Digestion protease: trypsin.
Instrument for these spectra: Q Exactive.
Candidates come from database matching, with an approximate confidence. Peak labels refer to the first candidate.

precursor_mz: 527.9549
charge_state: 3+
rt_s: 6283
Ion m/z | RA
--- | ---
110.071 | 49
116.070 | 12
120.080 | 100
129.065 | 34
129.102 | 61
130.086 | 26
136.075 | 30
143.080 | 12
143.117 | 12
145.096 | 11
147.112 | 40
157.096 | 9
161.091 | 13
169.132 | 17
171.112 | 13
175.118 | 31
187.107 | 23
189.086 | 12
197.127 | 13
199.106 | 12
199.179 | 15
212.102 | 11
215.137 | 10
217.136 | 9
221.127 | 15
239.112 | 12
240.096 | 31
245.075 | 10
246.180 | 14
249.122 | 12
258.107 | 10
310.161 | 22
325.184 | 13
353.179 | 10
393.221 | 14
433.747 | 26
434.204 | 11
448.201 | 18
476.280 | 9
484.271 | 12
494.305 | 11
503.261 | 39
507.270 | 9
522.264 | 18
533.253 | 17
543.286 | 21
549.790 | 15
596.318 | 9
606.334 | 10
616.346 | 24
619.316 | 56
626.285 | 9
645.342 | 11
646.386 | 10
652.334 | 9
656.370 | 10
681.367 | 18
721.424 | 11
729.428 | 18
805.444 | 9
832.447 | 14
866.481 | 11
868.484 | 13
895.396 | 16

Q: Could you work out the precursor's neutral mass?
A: Evaluating 3 × (m/z − 1.00728) gives 1580.843 Da.

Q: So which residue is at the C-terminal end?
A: K, lysine.

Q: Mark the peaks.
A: 110.071 (H immonium), 129.102 (y1-H2O), 130.086 (y1-NH3), 147.112 (y1), 240.096 (b2-H2O), 246.180 (y2), 258.107 (b2), 353.179 (b3-H2O), 433.747 (y7²⁺), 484.271 (b4), 503.261 (y4), 549.790 (y9²⁺), 606.334 (y10²⁺), 616.346 (y5), 729.428 (y6), 866.481 (y7)

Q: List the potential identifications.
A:
- EQIIMTHILPC[Carbamidomethyl]VK (0.99)

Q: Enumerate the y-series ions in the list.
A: y1, y2, y4, y5, y6, y7, y9 and y10.

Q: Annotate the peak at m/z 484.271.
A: m/z 484.271 corresponds to b4, i.e. the first 4 residues (EQII), charge 1+.